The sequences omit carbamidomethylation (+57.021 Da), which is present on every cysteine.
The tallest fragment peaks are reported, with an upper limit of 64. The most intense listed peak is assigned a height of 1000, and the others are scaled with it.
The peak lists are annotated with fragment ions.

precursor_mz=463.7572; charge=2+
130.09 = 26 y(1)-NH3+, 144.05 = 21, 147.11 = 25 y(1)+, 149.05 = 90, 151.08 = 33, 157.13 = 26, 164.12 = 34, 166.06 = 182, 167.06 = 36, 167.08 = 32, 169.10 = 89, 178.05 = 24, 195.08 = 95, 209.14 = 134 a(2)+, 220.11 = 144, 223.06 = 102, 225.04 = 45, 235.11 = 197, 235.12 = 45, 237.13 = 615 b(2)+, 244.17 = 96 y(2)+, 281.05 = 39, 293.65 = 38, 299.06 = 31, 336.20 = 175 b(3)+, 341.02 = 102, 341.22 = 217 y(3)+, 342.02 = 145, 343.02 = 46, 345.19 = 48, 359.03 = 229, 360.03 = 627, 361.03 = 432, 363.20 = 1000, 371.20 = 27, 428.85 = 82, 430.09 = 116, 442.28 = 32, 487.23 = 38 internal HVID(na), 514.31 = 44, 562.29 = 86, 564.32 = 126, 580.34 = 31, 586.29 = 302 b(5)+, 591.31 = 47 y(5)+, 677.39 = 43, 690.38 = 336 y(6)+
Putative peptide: VHVIDPPK with a sodium ion in place of a proton (+21.982 Da); the site is not settled [90%]
From protein: Myosin-binding protein C, slow-type (Mybpc1, A0A571BEN1); Protein's organism: Mus musculus; Observed mass: 925.500 Da

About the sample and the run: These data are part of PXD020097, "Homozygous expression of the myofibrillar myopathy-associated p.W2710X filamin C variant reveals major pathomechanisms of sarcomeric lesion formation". Organism of origin: Mus musculus. Experimental condition: material: soleus muscle fiber sarcoplasm, laser-microdissected; extract: tryptic digest. Proteins were proteolysed with trypsin. The measurements were made on Q Exactive.